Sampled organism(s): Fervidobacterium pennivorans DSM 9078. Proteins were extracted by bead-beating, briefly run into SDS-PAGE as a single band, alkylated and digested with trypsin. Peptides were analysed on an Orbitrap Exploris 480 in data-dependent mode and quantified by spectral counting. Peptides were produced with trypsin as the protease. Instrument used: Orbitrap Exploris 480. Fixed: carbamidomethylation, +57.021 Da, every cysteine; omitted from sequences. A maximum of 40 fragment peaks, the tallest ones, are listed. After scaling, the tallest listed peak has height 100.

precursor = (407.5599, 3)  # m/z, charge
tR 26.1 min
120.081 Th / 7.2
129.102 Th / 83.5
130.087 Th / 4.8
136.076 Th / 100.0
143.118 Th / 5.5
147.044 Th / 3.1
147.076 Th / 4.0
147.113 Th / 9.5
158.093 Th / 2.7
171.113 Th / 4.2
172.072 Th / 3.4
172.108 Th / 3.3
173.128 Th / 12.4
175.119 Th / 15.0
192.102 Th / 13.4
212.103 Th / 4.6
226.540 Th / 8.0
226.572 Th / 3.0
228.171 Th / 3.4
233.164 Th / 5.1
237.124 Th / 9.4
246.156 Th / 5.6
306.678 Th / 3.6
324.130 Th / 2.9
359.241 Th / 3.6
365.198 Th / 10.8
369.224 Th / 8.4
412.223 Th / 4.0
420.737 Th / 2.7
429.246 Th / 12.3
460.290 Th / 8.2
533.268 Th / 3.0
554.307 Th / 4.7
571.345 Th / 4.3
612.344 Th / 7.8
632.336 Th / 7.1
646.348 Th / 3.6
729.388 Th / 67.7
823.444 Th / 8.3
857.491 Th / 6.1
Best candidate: YTVKPGDTLAR, 0.99
Modified residues: none | Elemental formula: C54H89N15O17 | Monoisotopic mass: 1219.6561 Da | Intensity explained: 54% | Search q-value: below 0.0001 | Protein match: 5'-nucleotidase/2',3'-cyclic phosphodiesterase-like hydrolase (Ferpe_1001, H9UC67) | Location: 529-539 | Species: Fervidobacterium pennivorans | Neutral mass: 1219.658 Da | Order taken from the database: Y1-V3
Peaks accounted for:
  136.076 imm(Y)
  158.093 y1-NH3
  175.119 y1
  228.171 int. VK
  237.124 a2
  246.156 y2
  359.241 y3
  365.198 y7(2+)
  420.737 y8-NH3(2+)
  429.246 y8(2+)
  460.290 y4
  632.336 y6
  646.348 b6
  729.388 y7
  857.491 y8